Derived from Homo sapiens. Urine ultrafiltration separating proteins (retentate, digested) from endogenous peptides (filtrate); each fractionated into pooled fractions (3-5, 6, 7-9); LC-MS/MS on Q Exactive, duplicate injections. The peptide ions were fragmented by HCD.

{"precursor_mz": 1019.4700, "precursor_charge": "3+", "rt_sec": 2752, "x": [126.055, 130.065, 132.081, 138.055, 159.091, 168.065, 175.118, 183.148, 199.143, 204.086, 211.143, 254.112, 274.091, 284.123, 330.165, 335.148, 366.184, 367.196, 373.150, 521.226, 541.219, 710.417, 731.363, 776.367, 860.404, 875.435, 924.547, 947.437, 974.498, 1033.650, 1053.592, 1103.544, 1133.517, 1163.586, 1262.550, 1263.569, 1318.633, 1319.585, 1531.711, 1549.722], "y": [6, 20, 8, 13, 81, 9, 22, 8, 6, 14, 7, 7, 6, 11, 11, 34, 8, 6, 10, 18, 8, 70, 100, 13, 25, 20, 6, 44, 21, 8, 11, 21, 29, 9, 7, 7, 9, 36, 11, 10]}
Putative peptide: [Acetyl]-NVLGNTHVVESQSGSWGEWSEPLWC[Carbamidomethyl]R
Estimated confidence: fairly confident
Could also be: none
Theoretical neutral mass: 3055.3883 Da; Taxon: Homo sapiens; Residues the ladder does not order: N1-S15, P22-L23
Fragment assignments: 159.09 (immonium W); 175.12 (y1); 183.15 (int. PL-CO); 199.14 (int. VV); 211.14 (int. PL); 335.15 (y2); 366.18 (y5++); 373.15 (int. WGE); 521.23 (y3); 731.36 (y5); 776.37 (b15++); 860.40 (y6); 947.44 (y7); 1133.52 (y8); 1262.55 (y9); 1319.59 (y10)